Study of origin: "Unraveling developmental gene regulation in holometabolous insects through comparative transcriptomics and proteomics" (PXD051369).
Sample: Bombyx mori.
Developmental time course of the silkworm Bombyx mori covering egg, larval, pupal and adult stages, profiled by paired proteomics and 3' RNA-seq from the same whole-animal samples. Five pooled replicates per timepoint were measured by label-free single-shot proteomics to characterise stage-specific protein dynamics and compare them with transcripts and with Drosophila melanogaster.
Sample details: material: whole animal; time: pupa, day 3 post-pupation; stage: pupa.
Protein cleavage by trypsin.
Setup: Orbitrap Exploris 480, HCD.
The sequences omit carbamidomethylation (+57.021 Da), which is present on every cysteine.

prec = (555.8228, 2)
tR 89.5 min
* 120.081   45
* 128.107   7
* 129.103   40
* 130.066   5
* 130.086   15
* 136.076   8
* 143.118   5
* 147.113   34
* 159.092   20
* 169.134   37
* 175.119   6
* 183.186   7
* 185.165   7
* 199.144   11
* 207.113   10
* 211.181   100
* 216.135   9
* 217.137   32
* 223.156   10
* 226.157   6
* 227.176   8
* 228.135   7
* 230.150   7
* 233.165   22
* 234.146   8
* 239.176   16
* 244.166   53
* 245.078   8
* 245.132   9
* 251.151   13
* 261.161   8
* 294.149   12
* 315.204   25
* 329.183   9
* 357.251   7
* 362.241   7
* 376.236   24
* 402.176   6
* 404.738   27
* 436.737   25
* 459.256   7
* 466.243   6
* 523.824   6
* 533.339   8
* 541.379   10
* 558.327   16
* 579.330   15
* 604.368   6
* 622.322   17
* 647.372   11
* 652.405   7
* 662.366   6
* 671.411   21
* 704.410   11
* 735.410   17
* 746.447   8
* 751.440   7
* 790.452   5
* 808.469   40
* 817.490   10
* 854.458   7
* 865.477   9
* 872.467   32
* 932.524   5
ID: [Delta:H(2)C(2)]-VIHLTNLM[Oxidation]K - 0.85; else none of these - 0.15
Error: +3.9 ppm
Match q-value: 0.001
Neutral mass: 1109.631 Da
Fragment ions: [(129.103, "y(1)-H2O"), (130.086, "y(1)-NH3"), (147.113, "y(1)"), (211.181, "a(2)"), (230.150, "y(2)-CH4SO"), (239.176, "b(2)"), (294.149, "y(2)"), (329.183, "int LTN"), (376.236, "b(3)"), (404.738, "y(7)-CH4SO++"), (436.737, "y(7)++"), (466.243, "int HLTN"), (523.824, "p-CH4SO++"), (558.327, "y(5)-CH4SO"), (622.322, "y(5)"), (671.411, "y(6)-CH4SO"), (704.410, "b(6)"), (735.410, "y(6)"), (808.469, "y(7)-CH4SO"), (817.490, "b(7)"), (854.458, "y(7)-H2O"), (872.467, "y(7)")]